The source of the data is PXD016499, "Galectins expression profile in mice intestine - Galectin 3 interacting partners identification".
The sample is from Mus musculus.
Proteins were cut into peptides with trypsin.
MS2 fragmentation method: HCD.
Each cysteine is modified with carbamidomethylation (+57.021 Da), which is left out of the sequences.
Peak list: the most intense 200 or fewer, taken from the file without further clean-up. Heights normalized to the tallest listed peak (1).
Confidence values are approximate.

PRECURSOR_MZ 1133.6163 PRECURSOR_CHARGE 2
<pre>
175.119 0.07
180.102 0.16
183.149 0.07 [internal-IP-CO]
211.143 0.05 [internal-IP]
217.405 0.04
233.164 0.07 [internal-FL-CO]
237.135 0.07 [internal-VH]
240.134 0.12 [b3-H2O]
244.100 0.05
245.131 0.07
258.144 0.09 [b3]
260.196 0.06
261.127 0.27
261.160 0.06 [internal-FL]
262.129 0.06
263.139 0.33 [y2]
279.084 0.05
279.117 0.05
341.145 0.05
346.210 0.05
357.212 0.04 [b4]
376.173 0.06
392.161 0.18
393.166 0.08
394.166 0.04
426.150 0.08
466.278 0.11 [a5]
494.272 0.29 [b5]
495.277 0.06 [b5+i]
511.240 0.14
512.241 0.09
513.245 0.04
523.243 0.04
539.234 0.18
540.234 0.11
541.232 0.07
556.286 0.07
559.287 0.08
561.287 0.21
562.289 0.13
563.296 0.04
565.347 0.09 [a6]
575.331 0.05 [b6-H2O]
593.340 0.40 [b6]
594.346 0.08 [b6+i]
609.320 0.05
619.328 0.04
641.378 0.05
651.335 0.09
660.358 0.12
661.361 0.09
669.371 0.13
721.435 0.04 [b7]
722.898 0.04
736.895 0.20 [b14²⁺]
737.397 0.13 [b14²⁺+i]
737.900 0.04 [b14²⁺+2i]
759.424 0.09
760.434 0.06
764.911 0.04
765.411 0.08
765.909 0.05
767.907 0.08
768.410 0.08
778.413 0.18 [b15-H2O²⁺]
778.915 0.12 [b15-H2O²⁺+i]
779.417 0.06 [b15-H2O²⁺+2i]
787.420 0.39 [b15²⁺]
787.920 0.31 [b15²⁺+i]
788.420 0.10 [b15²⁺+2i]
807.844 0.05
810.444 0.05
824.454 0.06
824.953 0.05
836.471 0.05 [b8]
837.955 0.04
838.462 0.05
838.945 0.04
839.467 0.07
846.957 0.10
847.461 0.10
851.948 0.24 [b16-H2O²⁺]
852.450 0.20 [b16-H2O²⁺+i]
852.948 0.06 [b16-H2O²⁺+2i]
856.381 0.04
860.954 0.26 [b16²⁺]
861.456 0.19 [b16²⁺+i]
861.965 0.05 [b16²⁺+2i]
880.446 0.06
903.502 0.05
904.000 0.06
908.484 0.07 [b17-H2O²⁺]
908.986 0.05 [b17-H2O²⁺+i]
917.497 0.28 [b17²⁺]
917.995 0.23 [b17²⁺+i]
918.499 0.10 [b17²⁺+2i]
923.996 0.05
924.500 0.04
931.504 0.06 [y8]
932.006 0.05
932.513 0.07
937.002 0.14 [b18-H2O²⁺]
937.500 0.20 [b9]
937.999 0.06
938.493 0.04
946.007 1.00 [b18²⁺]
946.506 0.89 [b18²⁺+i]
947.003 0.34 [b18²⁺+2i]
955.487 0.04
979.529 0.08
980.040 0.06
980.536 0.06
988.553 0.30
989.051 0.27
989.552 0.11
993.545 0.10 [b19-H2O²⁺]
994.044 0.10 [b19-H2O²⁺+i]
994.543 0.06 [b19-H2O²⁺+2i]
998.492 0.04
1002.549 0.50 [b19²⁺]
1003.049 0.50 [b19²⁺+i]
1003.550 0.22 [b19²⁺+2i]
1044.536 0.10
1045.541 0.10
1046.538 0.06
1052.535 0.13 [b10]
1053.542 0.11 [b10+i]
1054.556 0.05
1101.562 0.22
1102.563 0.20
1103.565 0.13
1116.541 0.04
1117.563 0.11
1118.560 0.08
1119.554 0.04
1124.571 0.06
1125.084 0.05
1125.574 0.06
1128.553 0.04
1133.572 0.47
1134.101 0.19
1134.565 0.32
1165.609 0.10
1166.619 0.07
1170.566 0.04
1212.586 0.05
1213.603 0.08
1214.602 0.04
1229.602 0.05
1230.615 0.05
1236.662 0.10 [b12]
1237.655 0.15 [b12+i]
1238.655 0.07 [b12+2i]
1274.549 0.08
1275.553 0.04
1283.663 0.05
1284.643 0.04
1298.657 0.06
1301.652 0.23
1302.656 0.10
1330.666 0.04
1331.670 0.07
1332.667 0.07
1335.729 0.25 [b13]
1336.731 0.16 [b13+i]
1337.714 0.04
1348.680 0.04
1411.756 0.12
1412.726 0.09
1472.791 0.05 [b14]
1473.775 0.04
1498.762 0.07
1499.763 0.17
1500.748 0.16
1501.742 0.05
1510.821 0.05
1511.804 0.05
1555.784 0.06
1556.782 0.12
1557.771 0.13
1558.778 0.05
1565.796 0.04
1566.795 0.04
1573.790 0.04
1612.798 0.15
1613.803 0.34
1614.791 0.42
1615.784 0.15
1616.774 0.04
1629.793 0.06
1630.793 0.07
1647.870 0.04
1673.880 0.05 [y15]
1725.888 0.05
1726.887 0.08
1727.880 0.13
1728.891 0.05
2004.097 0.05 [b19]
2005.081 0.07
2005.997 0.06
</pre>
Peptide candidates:
#1 GSLVHVKDTDIAVHTFLGIPF, very high
Elemental formula: C106H164N26O29
Calculated mass: 2265.2158 Da
Precursor error: +1.0 ppm
Backbone bonds with an ion: 16 of 20
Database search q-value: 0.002
From protein: Pyrethroid hydrolase Ces2e (Ces2e, Q8BK48)
Position in protein: 43-63
Taxon: Mus musculus
Peptide ends: one end was not made by the enzyme
Stretches of unproven order: G1-L3, I11-A12, P20-F21